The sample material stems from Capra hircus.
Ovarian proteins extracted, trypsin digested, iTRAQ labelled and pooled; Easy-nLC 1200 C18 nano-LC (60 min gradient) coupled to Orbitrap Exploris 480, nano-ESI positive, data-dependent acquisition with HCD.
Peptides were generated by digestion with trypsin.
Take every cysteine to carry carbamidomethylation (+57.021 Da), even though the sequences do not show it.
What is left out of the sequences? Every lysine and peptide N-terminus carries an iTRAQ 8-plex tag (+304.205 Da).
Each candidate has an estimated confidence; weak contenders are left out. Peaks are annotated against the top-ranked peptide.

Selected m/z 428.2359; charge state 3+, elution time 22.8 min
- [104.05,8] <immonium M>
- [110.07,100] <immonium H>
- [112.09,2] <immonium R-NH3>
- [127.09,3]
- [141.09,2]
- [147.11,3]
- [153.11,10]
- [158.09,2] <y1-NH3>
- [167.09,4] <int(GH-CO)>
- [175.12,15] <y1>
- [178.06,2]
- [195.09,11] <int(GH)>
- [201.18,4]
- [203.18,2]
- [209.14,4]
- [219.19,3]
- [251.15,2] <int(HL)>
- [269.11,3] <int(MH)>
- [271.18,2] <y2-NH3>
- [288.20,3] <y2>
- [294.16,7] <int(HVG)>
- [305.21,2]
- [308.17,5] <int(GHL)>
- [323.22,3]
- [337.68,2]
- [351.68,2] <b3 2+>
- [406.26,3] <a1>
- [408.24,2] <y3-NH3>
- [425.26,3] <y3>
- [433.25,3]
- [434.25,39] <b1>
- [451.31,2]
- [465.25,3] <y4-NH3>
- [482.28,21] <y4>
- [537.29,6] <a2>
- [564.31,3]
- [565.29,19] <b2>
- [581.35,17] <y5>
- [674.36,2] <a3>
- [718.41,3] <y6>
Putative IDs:
1) EMHVGHLR, probability 99%
Theoretical neutral mass: 1281.6919 Da | Precursor error: -4.7 ppm | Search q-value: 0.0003 | Order not shown by the fragments: none